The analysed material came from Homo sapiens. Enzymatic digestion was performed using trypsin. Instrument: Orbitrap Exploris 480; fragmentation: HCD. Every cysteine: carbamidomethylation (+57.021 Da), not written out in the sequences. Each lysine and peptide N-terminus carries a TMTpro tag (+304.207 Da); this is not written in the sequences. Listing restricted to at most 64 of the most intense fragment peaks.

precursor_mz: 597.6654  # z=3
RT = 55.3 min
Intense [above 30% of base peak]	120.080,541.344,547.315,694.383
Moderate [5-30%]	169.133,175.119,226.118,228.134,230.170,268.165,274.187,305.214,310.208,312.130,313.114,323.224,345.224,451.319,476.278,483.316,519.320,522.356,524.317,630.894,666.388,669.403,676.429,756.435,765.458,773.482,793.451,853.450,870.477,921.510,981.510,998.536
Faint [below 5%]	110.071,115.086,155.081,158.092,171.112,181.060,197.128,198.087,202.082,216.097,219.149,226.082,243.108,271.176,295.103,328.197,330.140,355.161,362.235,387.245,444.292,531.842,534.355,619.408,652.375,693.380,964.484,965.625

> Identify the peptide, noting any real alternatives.
GGGAFVQNSQPVAVR, probability 99%

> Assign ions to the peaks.
175.12 = y1, 274.19 = y2, 345.22 = y3, 444.29 = y4, 541.34 = y5, 271.18 = y5++, 669.40 = y6, 756.44 = y7, 870.48 = y8, 998.54 = y9, 362.24 = b1, 476.28 = b3, 547.32 = b4, 694.38 = b5, 793.45 = b6, 921.51 = b7, 158.09 = y1-NH3, 328.20 = y3-NH3, 524.32 = y5-NH3, 652.38 = y6-NH3, 853.45 = y8-NH3, 981.51 = y9-NH3, 519.32 = a4, 666.39 = a5, 765.46 = a6, 169.13 = int. PV-CO, 171.11 = int. VA, 197.13 = int. PV, 198.09 = int. SQ-H2O, 202.08 = int. NS, 216.10 = int. SQ, 226.12 = int. QP, 228.13 = int. VQ, 243.11 = int. QN, 268.17 = int. PVA, 312.13 = int. QNS-H2O, 330.14 = int. QNS, 120.08 = immonium F, 305.21 = tag ion